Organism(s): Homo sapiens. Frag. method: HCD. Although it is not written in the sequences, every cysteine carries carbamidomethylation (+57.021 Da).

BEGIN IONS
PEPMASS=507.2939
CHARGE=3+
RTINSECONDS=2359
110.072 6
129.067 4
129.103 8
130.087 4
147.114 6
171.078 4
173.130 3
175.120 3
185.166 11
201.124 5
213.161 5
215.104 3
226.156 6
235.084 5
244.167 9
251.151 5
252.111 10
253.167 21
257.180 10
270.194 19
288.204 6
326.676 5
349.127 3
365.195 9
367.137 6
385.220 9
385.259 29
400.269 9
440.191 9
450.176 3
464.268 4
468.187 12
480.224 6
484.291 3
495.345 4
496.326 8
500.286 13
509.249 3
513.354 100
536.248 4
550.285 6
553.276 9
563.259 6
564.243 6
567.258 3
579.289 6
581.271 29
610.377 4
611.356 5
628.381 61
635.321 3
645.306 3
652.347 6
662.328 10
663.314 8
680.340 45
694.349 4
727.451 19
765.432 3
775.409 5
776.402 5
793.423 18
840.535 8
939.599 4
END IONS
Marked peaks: {"y1 +K": 147.114, "y2 +P": 244.167, "y3 +R": 400.269, "y4 +L": 513.354, "y4^2+": 257.180, "y5 +D": 628.381, "y6 +V": 727.451, "y7 +L": 840.535, "y8 +V": 939.599, "b4": 468.187, "b5 +L": 581.271, "b6 +V": 680.340, "b7 +L": 793.423, "y1-H2O": 129.103, "y1-NH3": 130.087, "y2-H2O": 226.156, "y4-H2O": 495.345, "y4-NH3": 496.326, "y5-NH3": 611.356, "b4-H2O": 450.176, "b5-H2O": 563.259, "b5-NH3": 564.243, "b6-H2O": 662.328, "b6-NH3": 663.314, "b7-H2O": 775.409, "b7-NH3": 776.402, "a4": 440.191, "a5": 553.276, "a6": 652.347, "a7": 765.432, "int(LV-CO)": 185.166, "int(LV)": 213.161, "int(VD)": 215.104, "int(HL)": 251.151, "int(NH)": 252.111, "int(LR)": 270.194, "int(NHL)": 365.195, "int(DNH)": 367.137, "int(DLR)": 385.220, "int(NHLV)": 464.268, "int(DNHL)": 480.224, "int(VDLR)": 484.291, "H immonium": 110.072}
Top hit: TDNHLVLVDLRPK
Confidence: confident, 99%
Theoretical neutral mass: 1518.8518 Da
Error: +5.3 ppm
Share of listed intensity explained: 79%
Bond coverage: 9 of 12
Protein: Serine hydroxymethyltransferase, mitochondrial (SHMT2, P34897)
Precursor neutral mass: 1518.860 Da
Residues the ladder does not order: T1-H4